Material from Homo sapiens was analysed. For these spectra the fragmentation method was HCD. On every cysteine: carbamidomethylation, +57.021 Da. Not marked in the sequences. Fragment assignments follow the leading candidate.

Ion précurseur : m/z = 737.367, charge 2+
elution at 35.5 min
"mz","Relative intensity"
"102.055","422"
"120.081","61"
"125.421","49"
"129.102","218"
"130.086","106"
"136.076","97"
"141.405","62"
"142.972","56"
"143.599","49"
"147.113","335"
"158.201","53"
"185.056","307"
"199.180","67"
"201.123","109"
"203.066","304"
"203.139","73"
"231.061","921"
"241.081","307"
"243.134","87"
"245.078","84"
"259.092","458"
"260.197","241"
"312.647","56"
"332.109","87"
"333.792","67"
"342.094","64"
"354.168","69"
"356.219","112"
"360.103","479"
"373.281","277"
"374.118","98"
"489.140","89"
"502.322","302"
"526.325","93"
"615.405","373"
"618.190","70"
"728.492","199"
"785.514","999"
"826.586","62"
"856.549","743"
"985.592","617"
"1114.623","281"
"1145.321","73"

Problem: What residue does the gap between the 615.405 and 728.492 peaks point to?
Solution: The residue matching the gap of 113.087 is leucine or isoleucine (L/I), residue mass 113.084.

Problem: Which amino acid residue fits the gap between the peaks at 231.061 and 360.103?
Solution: Gap of 129.042 observed, consistent with residue mass 129.043 for glutamate (E).

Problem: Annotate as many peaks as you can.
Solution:
- 147.113: y1
- 260.197: y2
- 373.281: y3
- 502.322: y4
- 615.405: y5
- 728.492: y6
- 785.514: y7
- 856.549: y8
- 985.592: y9
- 231.061: b2
- 360.103: b3
- 618.190: b5
- 129.102: y1-18
- 130.086: y1-17
- 342.094: b3-18
- 203.066: a2
- 332.109: a3
- 241.081: internal-EE-18
- 243.134: internal-LE
- 245.078: internal-DE
- 259.092: internal-EE
- 356.219: internal-LLE
- 374.118: internal-DEE
- 102.055: imm. E

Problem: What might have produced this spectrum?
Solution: DDEEEAGLLELLK 99%

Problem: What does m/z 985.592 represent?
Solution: The peak at m/z 985.592 is assigned to y9, which represents the last 9 residues (EAGLLELLK), charge 1+.